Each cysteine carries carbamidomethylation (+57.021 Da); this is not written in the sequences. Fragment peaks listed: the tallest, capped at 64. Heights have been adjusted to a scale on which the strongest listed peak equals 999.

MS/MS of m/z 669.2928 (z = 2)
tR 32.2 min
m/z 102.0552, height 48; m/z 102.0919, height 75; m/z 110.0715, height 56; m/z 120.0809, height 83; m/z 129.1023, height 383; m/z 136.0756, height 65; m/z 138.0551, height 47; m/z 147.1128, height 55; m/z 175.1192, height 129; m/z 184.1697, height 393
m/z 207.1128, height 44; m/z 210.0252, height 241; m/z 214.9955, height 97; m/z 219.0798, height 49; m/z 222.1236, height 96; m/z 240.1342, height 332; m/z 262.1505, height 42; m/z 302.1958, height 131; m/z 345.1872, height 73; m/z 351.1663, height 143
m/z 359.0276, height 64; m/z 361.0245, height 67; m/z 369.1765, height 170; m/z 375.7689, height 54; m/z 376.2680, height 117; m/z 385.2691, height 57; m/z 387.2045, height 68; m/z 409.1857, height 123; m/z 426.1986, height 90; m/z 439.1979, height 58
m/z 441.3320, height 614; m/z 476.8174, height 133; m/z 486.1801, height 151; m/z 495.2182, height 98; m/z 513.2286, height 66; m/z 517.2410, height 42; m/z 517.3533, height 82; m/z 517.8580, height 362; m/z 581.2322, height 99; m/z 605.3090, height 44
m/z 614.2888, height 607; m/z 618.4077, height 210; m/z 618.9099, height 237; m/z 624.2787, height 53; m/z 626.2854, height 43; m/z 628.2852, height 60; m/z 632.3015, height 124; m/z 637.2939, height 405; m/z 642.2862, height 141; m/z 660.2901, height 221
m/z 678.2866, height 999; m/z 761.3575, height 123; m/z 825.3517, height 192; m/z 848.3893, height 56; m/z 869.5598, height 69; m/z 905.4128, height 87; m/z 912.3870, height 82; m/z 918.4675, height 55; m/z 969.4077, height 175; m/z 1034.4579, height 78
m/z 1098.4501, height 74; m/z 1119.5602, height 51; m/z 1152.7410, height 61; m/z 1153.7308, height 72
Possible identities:
1. [-17.0265]-QKEGSFPGDM[+15.9949]SR - 99%
Modifications: cyclisation to pyroglutamate on the N-terminus and oxidation on M10 | Matched intensity: 49% | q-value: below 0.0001 | Protein's organism: Ectocarpus siliculosus | Observed mass: 1336.571 Da | Stretches of unproven order: Q1-K2, G8-D9
Fragment assignments: y6 at 678.2866, y6-CH4SO at 614.2888, p-CH4SO²⁺ at 637.2939, b2 at 240.1342, y7 at 825.3517, y9 at 969.4077, b3 at 369.1765, b3-H2O at 351.1663, b6-H2O at 642.2862, y1 at 175.1192, y3 at 409.1857, y7-CH4SO at 761.3575, y5 at 581.2322, b5-H2O at 495.2182, b2-H2O at 222.1236, b4 at 426.1986, y9-CH4SO at 905.4128, F immonium at 120.0809, y8 at 912.3870, y10-CH4SO at 1034.4579, y10 at 1098.4501, y3-CH4SO at 345.1872, b5 at 513.2286, y8-CH4SO at 848.3893, E immonium at 102.0552, y2 at 262.1505

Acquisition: Species sampled: Ectocarpus siliculosus. Recorded for this sample: strain: Ec32; material: histones from isolated nuclei; extract: acid-extracted histones, SDS-PAGE gel band, protease digest. Proteins were proteolysed with trypsin. Fragmentation: HCD; instrument: Q Exactive HF-X.